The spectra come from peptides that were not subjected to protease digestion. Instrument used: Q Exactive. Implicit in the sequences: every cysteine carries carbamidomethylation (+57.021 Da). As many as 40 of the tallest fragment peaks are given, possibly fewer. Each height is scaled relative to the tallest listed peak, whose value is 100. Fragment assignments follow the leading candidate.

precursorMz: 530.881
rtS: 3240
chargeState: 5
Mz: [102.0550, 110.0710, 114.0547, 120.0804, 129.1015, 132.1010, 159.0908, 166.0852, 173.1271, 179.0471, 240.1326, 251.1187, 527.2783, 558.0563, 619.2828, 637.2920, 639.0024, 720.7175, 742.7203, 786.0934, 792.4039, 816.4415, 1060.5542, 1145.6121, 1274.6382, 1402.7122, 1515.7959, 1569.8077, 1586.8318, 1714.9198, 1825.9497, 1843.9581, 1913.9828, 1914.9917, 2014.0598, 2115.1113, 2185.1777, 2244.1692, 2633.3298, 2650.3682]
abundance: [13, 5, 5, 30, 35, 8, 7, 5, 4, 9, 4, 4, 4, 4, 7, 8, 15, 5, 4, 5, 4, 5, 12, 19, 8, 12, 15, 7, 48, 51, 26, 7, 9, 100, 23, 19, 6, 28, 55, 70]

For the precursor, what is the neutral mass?
2649.369 Da. Working: subtract the proton mass 1.00728 from the m/z, then multiply by 5.

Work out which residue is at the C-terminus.
It is glutamate (E).

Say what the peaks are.
1145.61 y8
1274.64 y9
1402.71 y10
1515.80 y11
1586.83 y12
1714.92 y13
1843.96 y14
1914.99 y15
639.00 y15^3
2014.06 y16
2115.11 y17
2244.17 y18
792.40 y19^3
637.29 b5
1569.81 y12-NH3
1825.95 y14-H2O
619.28 b5-H2O
527.28 precursor-H2O^5
2650.37 precursor
102.06 imm E
110.07 imm H
120.08 imm F

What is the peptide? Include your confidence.
1. KFMETVAEKALQEYRKKHREE (99%)